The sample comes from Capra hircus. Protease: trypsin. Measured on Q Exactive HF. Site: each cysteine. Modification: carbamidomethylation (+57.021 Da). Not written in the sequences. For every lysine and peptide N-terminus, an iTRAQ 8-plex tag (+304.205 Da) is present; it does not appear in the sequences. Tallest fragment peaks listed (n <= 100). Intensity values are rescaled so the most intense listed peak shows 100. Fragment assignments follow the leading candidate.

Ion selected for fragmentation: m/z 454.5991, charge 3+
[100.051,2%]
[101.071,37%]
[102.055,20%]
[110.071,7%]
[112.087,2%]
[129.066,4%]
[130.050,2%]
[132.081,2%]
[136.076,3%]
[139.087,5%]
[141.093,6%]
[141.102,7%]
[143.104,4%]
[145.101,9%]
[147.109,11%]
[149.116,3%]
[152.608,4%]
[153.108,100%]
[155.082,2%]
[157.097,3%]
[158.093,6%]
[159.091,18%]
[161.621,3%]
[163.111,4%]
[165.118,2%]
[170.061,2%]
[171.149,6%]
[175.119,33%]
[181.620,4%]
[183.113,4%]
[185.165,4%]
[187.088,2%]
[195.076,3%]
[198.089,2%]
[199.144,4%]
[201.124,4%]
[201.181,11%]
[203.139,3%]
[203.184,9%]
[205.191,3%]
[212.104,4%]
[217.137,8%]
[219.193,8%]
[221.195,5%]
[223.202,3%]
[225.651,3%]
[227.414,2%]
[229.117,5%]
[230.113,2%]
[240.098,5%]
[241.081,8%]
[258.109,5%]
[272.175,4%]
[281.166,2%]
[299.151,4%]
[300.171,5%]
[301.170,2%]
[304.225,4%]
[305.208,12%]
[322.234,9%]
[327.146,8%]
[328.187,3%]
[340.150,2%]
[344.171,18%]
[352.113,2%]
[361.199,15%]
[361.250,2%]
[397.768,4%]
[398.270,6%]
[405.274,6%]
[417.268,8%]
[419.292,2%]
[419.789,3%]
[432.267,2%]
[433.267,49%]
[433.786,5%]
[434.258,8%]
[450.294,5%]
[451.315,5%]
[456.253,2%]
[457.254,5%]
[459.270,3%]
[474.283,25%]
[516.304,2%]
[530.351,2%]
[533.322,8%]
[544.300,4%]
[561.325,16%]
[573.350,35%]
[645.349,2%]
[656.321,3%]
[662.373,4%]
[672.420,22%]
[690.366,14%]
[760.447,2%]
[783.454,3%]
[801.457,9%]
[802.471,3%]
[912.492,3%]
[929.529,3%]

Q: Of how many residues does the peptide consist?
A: 8 amino acid residues.

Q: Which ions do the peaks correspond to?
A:
175.12,y1+ +R
361.20,y2+ +W
474.28,y3+ +L
573.35,y4+ +V
672.42,y5+ +V
801.46,y6+ +E
929.53,y7+ +Q
433.27,b1+ +Q
561.33,b2+ +Q
690.37,b3+ +E
158.09,y1-NH3+
344.17,y2-NH3+
457.25,y3-NH3+
783.45,y6-H2O+
912.49,y7-NH3+
456.25,y7-H2O++
544.30,b2-NH3+
405.27,a1+
662.37,a3+
328.19,int. EVV
101.07,imm(Q)
102.06,imm(E)
112.09,imm(R-NH3)
159.09,imm(W)

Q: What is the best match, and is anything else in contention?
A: QQEVVLWR
Confidence: almost certain, 99%